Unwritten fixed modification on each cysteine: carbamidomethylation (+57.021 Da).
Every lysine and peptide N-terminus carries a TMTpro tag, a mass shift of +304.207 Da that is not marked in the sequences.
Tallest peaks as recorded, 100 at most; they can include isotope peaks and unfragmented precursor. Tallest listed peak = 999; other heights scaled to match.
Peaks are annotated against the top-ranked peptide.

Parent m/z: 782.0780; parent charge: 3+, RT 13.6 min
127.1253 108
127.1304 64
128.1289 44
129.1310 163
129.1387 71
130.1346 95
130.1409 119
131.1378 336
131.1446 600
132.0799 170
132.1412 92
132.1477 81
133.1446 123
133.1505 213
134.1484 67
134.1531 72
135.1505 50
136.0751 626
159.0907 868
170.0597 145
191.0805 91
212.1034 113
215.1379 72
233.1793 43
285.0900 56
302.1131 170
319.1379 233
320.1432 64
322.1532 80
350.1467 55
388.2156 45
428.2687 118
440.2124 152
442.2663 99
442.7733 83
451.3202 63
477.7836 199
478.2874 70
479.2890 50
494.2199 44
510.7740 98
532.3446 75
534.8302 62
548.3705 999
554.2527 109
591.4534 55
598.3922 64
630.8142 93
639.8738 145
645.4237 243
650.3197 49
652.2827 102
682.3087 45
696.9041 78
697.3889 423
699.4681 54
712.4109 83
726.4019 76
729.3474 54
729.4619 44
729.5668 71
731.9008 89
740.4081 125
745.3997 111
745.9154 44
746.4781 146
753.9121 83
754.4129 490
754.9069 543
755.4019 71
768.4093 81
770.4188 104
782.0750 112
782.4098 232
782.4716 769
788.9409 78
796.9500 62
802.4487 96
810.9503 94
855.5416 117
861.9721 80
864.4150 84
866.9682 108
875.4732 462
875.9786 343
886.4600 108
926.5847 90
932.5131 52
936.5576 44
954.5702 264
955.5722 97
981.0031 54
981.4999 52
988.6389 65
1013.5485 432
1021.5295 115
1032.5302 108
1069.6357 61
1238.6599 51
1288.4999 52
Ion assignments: 319.1379 y2, 532.3446 b2, 645.4237 b3, 746.4781 b4, 442.2663 b5++, 954.5702 b6, 477.7836 b6++, 639.8738 b9++, 697.3889 b10++, 754.4129 b11++, 810.9503 b12++, 875.4732 b13++, 1013.5485 b15++, 302.1131 y2-NH3, 936.5576 b6-H2O, 745.3997 b11-H2O++, 802.4487 b12-NH3++, 866.9682 b13-NH3++, 782.0750 prec+++, 212.1034 int. PN, 215.1379 int. IT, 322.1532 int. YW-CO, 350.1467 int. YW, 440.2124 int. PNLD, 554.2527 int. PNLDN, 136.0751 Y immonium, 159.0907 W immonium, 127.1253 reporter ion, 127.1304 reporter ion, 128.1289 reporter ion, 129.1310 reporter ion, 129.1387 reporter ion, 130.1346 reporter ion, 130.1409 reporter ion, 131.1378 reporter ion, 131.1446 reporter ion, 132.1412 reporter ion, 132.1477 reporter ion, 133.1446 reporter ion, 133.1505 reporter ion, 134.1484 reporter ion, 134.1531 reporter ion, 135.1505 reporter ion, 320.1432 y2 isotope, 478.2874 b6++ isotope, 782.4098 prec+++ isotope, 875.9786 b13++ isotope, 955.5722 b6 isotope
Shortlist:
1. NIITHAPNLDNIELYWN	secure
PTMs: only the fixed ones
Chemical formula: C101[13C]7H163N25[15N]2O31
Precursor error: -2.6 ppm
Share of listed intensity explained: 60%
Bond coverage: 11 of 16
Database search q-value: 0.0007
Protein match: Protein NDRG2 (NDRG2, Q9UN36)
Location: 219-235
Organism: Homo sapiens
Neutral mass: 2343.212 Da
Termini: one end was not made by the enzyme

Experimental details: Sample organism: Homo sapiens. The sample: run type: fraction series; material: spinal cord tissue; extract: high-pH reversed-phase peptide fraction; fraction: 87. Cleavage enzyme: trypsin. Fragment spectra were generated by HCD and measured on Orbitrap Astral.